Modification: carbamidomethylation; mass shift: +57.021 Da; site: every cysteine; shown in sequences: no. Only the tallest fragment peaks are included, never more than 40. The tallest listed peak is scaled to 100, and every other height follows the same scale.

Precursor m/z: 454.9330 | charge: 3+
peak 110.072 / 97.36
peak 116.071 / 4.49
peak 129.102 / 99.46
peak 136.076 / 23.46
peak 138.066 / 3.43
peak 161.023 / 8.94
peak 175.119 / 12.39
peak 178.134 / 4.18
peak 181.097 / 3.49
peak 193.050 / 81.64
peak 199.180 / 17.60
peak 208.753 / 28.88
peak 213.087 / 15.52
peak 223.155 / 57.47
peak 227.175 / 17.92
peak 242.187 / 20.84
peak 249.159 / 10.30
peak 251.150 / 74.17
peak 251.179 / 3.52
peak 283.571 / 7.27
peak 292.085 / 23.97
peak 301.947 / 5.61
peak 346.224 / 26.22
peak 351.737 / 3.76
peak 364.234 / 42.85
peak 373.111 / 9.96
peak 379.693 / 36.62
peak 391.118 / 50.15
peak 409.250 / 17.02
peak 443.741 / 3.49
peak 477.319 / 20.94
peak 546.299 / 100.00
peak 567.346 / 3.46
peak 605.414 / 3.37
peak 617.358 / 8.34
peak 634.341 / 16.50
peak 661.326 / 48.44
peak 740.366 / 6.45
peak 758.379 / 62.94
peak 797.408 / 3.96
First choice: HLILKPN(+0.98)GSNLR (0.99)
Theoretical neutral mass: 1361.7779 Da
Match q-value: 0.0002
Explained peaks:
- 110.072: H immonium
- 175.119: y1
- 199.180: internal LI-CO
- 213.087: internal PN(+0.98)
- 223.155: a2
- 227.175: internal LI
- 242.187: internal LK
- 251.150: b2
- 346.224: b3-H2O
- 351.737: b6++
- 364.234: b3
- 379.693: y7++
- 409.250: b7++
- 443.741: y8++
- 477.319: b4
- 546.299: y5
- 605.414: b5
- 661.326: y6
- 740.366: y7-H2O
- 758.379: y7

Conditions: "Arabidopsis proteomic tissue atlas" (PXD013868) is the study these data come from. Species of origin: Arabidopsis thaliana. Recorded for this sample: strain: Columbia-0; genotype: wild type. The digest was prepared with trypsin. The peptide ions were fragmented by HCD; the mass spectrometer was Q Exactive HF.